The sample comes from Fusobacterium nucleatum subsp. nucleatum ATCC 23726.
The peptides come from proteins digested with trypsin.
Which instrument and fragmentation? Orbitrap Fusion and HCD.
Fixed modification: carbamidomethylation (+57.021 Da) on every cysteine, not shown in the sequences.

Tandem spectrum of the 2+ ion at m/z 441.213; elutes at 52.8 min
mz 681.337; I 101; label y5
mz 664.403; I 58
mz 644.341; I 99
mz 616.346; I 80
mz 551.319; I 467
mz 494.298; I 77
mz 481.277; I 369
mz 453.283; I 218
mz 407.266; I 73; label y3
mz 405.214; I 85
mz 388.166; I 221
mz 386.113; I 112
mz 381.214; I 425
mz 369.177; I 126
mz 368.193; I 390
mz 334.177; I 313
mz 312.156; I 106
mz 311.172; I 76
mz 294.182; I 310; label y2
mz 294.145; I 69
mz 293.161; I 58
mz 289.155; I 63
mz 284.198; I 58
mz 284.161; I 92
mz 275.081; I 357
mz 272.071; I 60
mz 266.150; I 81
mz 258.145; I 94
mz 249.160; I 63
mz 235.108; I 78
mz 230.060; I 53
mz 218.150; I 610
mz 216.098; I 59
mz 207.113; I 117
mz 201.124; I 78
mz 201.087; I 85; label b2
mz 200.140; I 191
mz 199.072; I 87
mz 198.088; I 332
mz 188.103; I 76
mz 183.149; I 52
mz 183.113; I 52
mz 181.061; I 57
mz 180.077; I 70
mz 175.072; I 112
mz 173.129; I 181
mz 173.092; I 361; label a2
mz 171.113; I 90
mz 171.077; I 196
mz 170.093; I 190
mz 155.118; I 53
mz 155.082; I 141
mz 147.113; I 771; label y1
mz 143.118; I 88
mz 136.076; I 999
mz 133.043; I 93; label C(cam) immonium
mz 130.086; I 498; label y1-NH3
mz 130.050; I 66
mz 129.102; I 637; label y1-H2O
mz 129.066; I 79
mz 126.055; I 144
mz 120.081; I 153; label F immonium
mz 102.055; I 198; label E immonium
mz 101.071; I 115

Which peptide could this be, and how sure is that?
AECNLFK
Reliability: high
Likely also present: QSIGLYAK (2+), giving 216.098 (b2), 218.150 (y2), 381.214 (y3), 494.298 (y4), 551.319 (y5), 664.403 (y6)